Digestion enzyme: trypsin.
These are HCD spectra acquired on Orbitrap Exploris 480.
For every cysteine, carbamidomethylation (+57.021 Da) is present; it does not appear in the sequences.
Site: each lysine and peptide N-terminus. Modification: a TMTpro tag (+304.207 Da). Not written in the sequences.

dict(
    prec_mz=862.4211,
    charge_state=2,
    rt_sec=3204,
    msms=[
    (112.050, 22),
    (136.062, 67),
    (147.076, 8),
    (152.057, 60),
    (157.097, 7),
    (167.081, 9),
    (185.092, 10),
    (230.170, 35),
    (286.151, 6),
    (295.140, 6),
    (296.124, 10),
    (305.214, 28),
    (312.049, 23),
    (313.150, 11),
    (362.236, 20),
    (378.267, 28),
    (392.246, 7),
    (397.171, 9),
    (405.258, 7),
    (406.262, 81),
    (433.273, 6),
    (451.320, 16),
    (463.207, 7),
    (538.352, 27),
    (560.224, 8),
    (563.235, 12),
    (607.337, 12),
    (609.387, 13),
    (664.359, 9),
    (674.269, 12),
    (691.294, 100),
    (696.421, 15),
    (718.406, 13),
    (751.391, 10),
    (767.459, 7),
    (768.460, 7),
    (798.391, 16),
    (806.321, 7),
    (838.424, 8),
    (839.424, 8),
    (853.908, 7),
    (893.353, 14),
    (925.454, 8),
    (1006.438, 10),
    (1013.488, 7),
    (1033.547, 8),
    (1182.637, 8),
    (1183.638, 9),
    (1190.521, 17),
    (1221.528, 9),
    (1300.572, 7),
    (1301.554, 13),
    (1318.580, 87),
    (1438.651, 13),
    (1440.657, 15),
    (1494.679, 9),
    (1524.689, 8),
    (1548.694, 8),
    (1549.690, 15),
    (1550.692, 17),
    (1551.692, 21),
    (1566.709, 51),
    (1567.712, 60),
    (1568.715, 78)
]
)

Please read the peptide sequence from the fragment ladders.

The precursor ion (m/z 862.4211, charge 2+) has a neutral mass of 1722.828 Da.

Reading the y ions from the C-terminus, with water plus a proton (19.018) as the start:
y1 147.076: +128.058 = Q
y3 463.207: +316.131 = a mass that would fit C(+57.02) + R
y5 691.294: +228.087 = a mass that would fit M + P, or N + N
y6 806.321: +115.027 = D
y7 893.353: +87.032 = S
y8 1006.438: +113.085 = L/I
y10 1221.528: +215.090 = a mass that would fit N + T, or Q + S
y11 1318.580: +97.052 = P
Delta mass, final y ion to intact peptide (MH+): 405.25 = T with the terminal +304.21

b series, reading in from the N-terminus, initial value a proton (1.007):
b1 406.262: +405.255 = T with the terminal +304.21
b(n) 718.406: +312.144 = residues not identified by this step
b(n) 1033.547: +315.141 = a mass that would fit E + W

Putting the steps together: TP[215.090 Da]LSD[228.087 Da][316.131 Da]Q. This is not a full sequence. Leu and Ile weigh the same, so both are written L.

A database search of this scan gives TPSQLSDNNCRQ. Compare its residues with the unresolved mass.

The gap of 215.090 is SQ, calculated 215.091.
The gap of 228.087 is NN, calculated 228.086.
The gap of 316.131 is C(cam)R, calculated 316.132.
Peptide mass: 1722.828 Da (calculated).

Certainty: confident
Identified fragments: 147.076 = y1, 286.151 = y2-NH3, 295.140 = int PSQ-H2O, 305.214 = whole tag, 313.150 = int PSQ, 378.267 = a1, 406.262 = b1, 463.207 = y3, 560.224 = y4-NH3, 674.269 = y5-NH3, 691.294 = y5, 718.406 = b4, 806.321 = y6, 853.908 = parent-NH3 2+, 893.353 = y7, 1006.438 = y8, 1033.547 = b7, 1221.528 = y10, 1300.572 = y11-H2O, 1301.554 = y11-NH3, 1318.580 = y11